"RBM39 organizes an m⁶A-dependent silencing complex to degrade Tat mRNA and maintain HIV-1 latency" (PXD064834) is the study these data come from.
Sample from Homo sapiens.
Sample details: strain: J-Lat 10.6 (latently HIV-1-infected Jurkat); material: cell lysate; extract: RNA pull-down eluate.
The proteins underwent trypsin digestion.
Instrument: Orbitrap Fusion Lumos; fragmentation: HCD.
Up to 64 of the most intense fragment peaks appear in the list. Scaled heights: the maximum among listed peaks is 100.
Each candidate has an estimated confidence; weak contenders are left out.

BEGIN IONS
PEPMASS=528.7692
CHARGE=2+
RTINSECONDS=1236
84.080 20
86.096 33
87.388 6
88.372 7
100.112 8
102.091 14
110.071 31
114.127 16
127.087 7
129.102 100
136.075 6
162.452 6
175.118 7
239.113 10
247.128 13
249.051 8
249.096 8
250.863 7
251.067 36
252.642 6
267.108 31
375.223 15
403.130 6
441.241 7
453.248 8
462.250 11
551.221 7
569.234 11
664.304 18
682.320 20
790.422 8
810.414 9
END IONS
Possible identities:
  HESGASIKID (confidence 0.99)
Monoisotopic mass: 1055.5247 Da
Precursor mass error: -0.8 ppm
Intensity explained: 51%
Bond coverage: 5 of 9
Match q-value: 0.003
Taxon: Homo sapiens
Measured neutral mass: 1055.524 Da
Termini: one end was not made by the enzyme
Order taken from the database: H1-E2, S3-S6
Identified fragments:
immonium K-NH3	84.080
immonium L/I	86.096
immonium H	110.071
a2	239.113
y2	247.128
b2-H2O	249.096
b2	267.108
y3	375.223
b9-H2O²⁺	453.248
b9²⁺	462.250
b6-H2O	551.221
b6	569.234
b7-H2O	664.304
b7	682.320
y8	790.422
b8	810.414